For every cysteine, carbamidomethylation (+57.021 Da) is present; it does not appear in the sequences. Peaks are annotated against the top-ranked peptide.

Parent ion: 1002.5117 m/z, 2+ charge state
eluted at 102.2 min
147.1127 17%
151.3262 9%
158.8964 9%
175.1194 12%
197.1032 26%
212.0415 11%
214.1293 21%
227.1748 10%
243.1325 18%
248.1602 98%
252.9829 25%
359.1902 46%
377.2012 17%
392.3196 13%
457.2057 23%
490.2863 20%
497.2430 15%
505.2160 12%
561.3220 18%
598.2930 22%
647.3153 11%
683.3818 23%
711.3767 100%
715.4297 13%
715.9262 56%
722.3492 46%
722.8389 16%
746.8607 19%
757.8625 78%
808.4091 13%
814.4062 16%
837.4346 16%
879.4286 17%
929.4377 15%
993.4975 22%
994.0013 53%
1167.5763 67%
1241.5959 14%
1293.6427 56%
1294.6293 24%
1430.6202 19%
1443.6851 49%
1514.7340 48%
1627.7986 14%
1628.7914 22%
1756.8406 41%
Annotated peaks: y(1) +K (147.1127); y(2) +T (248.1602); y(3) +E (377.2012); y(4) +L (490.2863); y(5) +A (561.3220); y(7) +FE (837.4346); y(11) (1293.6427); y(11)++ (647.3153); b(2) +GR (214.1293); b(5) +PGE (497.2430); b(6) +T (598.2930); b(7) +L (711.3767); b(11) (1167.5763); b(13) +FE (1443.6851); b(13)++ (722.3492); b(14) +A (1514.7340); b(14)++ (757.8625); b(15) +L (1627.7986); b(15)++ (814.4062); b(16) +E (1756.8406); y(3)-H2O (359.1902); b(2)-NH3 (197.1032); a(7) (683.3818); prec-H2O++ (993.4975); prec-NH3++ (994.0013); int. LE (243.1325); int. PPFD (457.2057); b(15) isotope (1628.7914)
Match: GRPGETLPPFDFEALETK [99%]
Elemental formula: C91H138N22O29 | Precursor mass error: +4.4 ppm | Matched intensity: 76% | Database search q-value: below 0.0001

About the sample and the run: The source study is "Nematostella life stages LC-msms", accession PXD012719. Sample species: Nematostella vectensis. Proteolysis: trypsin. The instrument was Q Exactive, and the fragmentation method was HCD.